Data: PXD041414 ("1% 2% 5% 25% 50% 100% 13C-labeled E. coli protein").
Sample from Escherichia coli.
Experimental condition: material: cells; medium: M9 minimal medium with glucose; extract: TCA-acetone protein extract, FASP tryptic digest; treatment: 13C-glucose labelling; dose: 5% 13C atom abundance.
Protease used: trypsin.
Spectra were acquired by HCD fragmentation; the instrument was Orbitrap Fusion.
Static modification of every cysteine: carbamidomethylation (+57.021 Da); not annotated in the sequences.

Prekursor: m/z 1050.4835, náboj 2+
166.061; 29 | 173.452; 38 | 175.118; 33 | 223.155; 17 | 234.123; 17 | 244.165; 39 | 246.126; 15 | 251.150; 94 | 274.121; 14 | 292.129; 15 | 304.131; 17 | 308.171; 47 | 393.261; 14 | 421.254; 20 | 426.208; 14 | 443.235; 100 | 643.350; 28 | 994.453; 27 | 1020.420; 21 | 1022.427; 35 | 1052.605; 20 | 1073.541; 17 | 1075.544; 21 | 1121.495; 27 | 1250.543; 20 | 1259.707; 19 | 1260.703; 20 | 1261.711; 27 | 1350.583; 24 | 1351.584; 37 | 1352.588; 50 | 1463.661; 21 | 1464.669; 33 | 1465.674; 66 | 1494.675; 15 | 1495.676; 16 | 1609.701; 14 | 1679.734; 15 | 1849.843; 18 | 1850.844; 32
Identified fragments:
175.118 → y(1)
223.155 → a(2)
251.150 → b(2)
308.171 → b(3)
393.261 → a(4)
421.254 → b(4)
426.208 → y(4)-NH3
443.235 → y(4)
643.350 → y(6)
1073.541 → y(10)
First choice: IHGLADCMQ[+0.9840]GEMISLPGNR, 80%
Precursor neutral mass: 2098.952 Da